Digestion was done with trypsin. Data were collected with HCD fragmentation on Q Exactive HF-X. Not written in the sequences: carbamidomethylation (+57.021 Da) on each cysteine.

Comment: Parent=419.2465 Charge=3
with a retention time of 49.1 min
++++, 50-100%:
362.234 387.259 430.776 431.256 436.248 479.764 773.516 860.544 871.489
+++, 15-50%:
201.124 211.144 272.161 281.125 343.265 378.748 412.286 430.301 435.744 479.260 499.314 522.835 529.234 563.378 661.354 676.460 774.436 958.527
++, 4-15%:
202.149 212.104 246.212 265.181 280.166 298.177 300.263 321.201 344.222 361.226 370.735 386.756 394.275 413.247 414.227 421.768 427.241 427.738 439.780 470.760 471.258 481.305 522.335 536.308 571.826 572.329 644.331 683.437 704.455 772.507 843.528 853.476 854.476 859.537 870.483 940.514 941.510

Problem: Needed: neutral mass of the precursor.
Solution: 1254.718 Da, which is the difference m/z − 1.00728 multiplied by 3.

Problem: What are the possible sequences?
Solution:
1) IAISPLK[Label:2H(4)]S[Phospho]PNK[Label:2H(4)], 0.99

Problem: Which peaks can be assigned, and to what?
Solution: 201.124 -> int(IS), 211.144 -> int(PL), 212.104 -> int(PN), 246.212 -> int(LK[Label:2H(4)]), 265.181 -> y2, 272.161 -> int(AIS), 280.166 -> int(ISP-18), 298.177 -> int(ISP), 343.265 -> int(PLK[Label:2H(4)]), 344.222 -> y3-18, 362.234 -> y3, 387.259 -> y7-98(2+), 413.247 -> precursor-18(3+), 427.241 -> y7-18(2+), 427.738 -> y7-17(2+), 430.776 -> y8-98(2+), 431.256 -> y4-98, 436.248 -> y7(2+), 470.760 -> y8-18(2+), 479.764 -> y8(2+), 522.835 -> y10-98(2+), 529.234 -> y4, 536.308 -> y9(2+), 563.378 -> y5-98, 571.826 -> y10(2+), 572.329 -> y10(2+) iso1, 644.331 -> y5-17, 661.354 -> y5, 676.460 -> y6-98, 773.516 -> y7-98, 774.436 -> y6, 853.476 -> y7-18, 860.544 -> y8-98, 871.489 -> y7, 940.514 -> y8-18, 941.510 -> y8-18 iso1, 958.527 -> y8

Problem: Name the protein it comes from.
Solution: Protein lin-54 homolog (LIN54, Q6MZP7), residues 307 to 317.

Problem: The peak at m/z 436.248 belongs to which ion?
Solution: Peak at m/z 436.248, assigned y7(2+): the last 7 residues (PLKSPNK), charge 2+.